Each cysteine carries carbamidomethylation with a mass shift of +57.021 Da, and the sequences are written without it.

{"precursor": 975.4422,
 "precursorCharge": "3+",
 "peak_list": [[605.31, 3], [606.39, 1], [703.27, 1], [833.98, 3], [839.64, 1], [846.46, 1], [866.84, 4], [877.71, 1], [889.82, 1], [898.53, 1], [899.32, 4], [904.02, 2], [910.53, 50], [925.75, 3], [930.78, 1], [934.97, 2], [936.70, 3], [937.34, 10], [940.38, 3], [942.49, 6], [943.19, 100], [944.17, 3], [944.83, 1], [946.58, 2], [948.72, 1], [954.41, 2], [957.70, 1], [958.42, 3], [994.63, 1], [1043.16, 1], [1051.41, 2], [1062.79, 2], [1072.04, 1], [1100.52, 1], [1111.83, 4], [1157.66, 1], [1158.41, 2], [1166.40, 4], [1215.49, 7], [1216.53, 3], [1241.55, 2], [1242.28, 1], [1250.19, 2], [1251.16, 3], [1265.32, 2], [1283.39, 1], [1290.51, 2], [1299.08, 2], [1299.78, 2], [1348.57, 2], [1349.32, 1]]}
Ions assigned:
- y22+++, 899.32
- y5-H3PO4+, 605.31
- y20-H3PO4++, 1166.40
- precursor-H3PO4+++, 943.19
- y5-H3PO4+ iso1, 606.39
Likeliest peptide: TQS(ph)VNDDEEALKWAAIEKLPTYS(ph)R (uncertain, 55%); TQS(ph)VNDDEEALKWAAIEKLPT(ph)YSR (outside chance, 20%); T(ph)QSVNDDEEALKWAAIEKLPTYS(ph)R (outside chance, 10%); something else (outside chance, 15%)
Same sequence; the site is what is uncertain.
Observed mass: 2923.305 Da

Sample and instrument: The sample derives from Arabidopsis thaliana. Sample details: material: guard cell protoplasts; extract: phosphopeptide enrichment (HAMMOC titania). Cleaved with trypsin. The instrument in this experiment was LTQ Orbitrap. Fragment m/z values are accurate only to about 0.5.